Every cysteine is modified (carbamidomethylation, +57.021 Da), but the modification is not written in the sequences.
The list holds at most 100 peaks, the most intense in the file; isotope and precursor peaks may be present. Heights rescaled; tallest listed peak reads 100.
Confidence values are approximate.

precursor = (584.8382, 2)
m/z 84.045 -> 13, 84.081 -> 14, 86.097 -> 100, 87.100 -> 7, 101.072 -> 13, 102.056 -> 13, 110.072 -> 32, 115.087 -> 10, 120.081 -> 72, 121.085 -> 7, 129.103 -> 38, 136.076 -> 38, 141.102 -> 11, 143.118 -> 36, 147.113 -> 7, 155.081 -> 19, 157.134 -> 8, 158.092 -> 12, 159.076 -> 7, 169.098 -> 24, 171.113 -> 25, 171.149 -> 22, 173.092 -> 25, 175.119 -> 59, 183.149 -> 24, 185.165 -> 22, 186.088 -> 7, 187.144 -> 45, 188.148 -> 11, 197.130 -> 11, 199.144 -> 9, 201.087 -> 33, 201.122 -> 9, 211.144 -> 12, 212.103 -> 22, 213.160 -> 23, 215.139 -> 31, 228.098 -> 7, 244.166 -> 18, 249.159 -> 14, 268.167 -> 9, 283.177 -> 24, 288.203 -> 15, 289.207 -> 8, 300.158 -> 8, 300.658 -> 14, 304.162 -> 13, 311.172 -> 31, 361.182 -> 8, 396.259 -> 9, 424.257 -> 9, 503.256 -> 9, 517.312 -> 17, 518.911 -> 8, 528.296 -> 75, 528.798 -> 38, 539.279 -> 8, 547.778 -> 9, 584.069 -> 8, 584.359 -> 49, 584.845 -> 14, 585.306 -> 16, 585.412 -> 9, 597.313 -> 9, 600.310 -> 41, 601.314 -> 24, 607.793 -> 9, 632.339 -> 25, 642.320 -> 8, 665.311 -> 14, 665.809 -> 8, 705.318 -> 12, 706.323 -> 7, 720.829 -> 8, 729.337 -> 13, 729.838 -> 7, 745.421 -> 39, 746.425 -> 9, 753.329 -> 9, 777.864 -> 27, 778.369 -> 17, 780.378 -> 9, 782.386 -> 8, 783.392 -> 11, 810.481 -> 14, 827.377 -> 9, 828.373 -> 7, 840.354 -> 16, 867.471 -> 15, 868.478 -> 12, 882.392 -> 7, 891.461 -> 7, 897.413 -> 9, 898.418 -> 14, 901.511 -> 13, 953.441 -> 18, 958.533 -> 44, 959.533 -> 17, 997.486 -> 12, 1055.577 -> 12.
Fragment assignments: 175.119 y1, 517.312 y5, 632.339 y6, 745.421 y7, 901.511 y9, 958.533 y10, 1055.577 y11, 528.296 y11++, 211.144 b2, 268.167 b3, 424.257 b5, 158.092 y1-NH3, 183.149 a2, 396.259 a5, 212.103 internal-PGG, 311.172 internal-PGGV, 539.279 internal-PGGVLD, 86.097 immonium L/I, 87.100 immonium L/I iso1, 528.798 y11++ iso1, 746.425 y7 iso1, 959.533 y10 iso1
Sequence: IPGGVLDTVAAR (confidence 0.99)
Error: +0.6 ppm; Share of listed intensity explained: 32%; Bond coverage: 7 of 11; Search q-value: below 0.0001; Source protein: DUF881 domain-containing protein (FRAAL2268, Q0RNH1); Residues: 208-219; Taxon: Frankia alni; Observed mass: 1167.662 Da

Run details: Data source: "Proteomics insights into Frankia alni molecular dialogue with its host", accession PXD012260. The sample was taken from Frankia alni ACN14a. Conditions of this sample: strain: ACN14a. Enzymatic digestion was performed using trypsin. The measurements were made on Q Exactive.